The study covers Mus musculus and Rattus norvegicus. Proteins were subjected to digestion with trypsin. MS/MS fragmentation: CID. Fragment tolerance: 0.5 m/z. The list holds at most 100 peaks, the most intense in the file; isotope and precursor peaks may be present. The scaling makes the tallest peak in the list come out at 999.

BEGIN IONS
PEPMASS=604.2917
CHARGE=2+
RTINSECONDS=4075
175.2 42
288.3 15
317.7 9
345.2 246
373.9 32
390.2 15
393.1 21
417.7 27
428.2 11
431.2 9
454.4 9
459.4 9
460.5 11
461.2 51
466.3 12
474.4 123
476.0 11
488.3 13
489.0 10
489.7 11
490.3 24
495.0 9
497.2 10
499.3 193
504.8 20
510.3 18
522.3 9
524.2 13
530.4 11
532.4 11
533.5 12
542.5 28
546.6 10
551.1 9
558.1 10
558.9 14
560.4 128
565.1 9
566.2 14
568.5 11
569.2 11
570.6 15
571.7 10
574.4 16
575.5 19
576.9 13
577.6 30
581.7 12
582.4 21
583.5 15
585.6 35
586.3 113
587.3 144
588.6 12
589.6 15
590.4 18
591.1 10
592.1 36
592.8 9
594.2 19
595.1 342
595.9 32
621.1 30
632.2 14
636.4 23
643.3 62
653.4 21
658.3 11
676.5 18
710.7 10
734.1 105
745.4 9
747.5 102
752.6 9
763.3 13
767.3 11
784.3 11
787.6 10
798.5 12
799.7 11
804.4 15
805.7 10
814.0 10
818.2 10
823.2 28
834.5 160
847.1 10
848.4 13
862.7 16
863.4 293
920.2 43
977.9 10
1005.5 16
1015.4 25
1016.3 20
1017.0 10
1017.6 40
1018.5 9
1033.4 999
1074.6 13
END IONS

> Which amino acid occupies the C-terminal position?
Arginine, R.

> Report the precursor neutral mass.
1206.569 Da; that is (m/z − 1.00728) times 2.

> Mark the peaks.
175.2 = y1 +R; 345.2 = y3 +GL; 474.4 = y4 +E; 587.3 = y5 +L; 747.5 = y6 +C[Carbamidomethyl]; 834.5 = y7 +S; 417.7 = y7^2; 499.3 = y8^2 +Y; 461.2 = b4; 621.1 = b5 +C[Carbamidomethyl]; 734.1 = b6 +L; 863.4 = b7 +E; 920.2 = b8 +G; 1033.4 = b9 +L; 490.3 = y8-18^2; 1015.4 = b9-18; 595.1 = prec-18^2; 1016.3 = b9-18 isotope

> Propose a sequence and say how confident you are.
[Gln->pyro-Glu]-QVYSC[Carbamidomethyl]LEGLR [confident]

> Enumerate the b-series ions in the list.
b4, b5, b6, b7, b8 and b9.

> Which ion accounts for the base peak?
m/z 1033.4 is b9: the first 9 residues (QVYSCLEGL), charge 1+.